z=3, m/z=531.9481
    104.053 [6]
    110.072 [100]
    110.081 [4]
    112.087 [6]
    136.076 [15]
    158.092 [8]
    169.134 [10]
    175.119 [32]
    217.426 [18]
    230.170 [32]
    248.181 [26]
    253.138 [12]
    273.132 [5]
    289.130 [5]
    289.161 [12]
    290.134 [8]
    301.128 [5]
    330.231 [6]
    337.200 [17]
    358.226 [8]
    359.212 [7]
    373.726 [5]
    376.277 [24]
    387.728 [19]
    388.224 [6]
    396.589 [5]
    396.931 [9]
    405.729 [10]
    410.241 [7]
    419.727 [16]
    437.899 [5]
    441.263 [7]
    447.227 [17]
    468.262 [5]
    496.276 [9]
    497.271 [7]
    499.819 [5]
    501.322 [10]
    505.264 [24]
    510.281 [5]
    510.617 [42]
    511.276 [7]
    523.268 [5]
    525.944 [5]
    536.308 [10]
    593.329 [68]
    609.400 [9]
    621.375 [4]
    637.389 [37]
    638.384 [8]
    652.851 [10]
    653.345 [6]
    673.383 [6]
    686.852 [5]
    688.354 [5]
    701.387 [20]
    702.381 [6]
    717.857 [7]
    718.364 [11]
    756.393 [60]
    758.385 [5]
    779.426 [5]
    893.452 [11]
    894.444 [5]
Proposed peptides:
  [TMT6plex]-QM[Oxidation]PVHYGC[Carbamidomethyl]K[TMT6plex] [99%]
Modifications: a TMT 6/10/11-plex tag on the N-terminus, oxidation on M2, carbamidomethylation on C8 and a TMT 6/10/11-plex tag on K9
Theoretical neutral mass: 1592.8209 Da
Error: +1.0 ppm
Bond coverage: 7 of 8
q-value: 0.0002
Source protein: 2-oxoisovalerate dehydrogenase subunit alpha, mitochondrial (Bckdha, P11960)
Residues whose order the peaks leave open: P3-V4
Fragment annotation:
110.07: imm(H)
593.33: y3
756.39: y4
510.62: prec-CH4SO+++
637.39: b4-CH4SO
230.17: tag ion
505.26: b2
376.28: y1
701.39: b4
447.23: y5++
419.73: b5++
136.08: imm(Y)
893.45: y5
536.31: y2
358.23: b1
441.26: b2-CH4SO
330.23: a1
104.05: imm(M)
301.13: int HY
525.94: prec-H2O+++

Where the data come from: Species sampled: Rattus norvegicus. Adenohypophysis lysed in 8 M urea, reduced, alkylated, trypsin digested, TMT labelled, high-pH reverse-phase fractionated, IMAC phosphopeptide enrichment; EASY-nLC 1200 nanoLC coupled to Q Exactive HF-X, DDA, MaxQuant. Conditions of this sample: material: adenohypophysis; multiplexed conditions: negative control and GnRH (gonadorelin) treated. Peptides were generated by digestion with trypsin. Fragmentation was carried out by HCD.